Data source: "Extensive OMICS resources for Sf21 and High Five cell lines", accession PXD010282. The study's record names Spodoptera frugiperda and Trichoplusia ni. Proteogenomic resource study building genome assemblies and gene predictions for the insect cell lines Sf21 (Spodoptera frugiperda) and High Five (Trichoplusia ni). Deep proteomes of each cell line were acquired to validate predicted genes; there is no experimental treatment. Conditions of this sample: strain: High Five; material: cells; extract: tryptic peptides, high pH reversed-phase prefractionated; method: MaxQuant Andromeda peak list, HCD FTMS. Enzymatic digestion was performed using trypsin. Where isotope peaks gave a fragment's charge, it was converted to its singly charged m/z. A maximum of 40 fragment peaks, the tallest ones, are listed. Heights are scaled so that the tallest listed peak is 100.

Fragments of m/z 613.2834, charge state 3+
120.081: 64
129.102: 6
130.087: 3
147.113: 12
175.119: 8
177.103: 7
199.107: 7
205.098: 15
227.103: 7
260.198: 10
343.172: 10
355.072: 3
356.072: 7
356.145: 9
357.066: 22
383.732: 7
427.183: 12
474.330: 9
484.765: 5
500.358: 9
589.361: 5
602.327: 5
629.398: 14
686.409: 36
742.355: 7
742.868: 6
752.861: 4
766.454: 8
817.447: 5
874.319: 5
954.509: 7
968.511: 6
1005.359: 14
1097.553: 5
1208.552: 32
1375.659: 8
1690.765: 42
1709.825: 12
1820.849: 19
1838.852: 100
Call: FGEEYEEHMPN[+0.9840]TILK
Est. probability: 99%
Competing matches: none
Chemical formula: C82H120N18O28S
Monoisotopic mass: 1836.8240 Da
Error: +2.4 ppm
Bonds covered: 11 of 14
Protein match: Fatty acid-binding protein-like (LOC113491740, A0A7E5V8S4)
Position in protein: 66-80
Protein's organism: Trichoplusia ni
Peak assignments: 120.081 F immonium; 129.102 y1-H2O; 130.087 y1-NH3; 147.113 y1; 177.103 a2; 205.098 b2; 260.198 y2; 474.330 y4; 589.361 y5; 686.409 y6; 752.861 y12 2+; 817.447 y7; 954.509 y8; 1375.659 y11; 1690.765 y14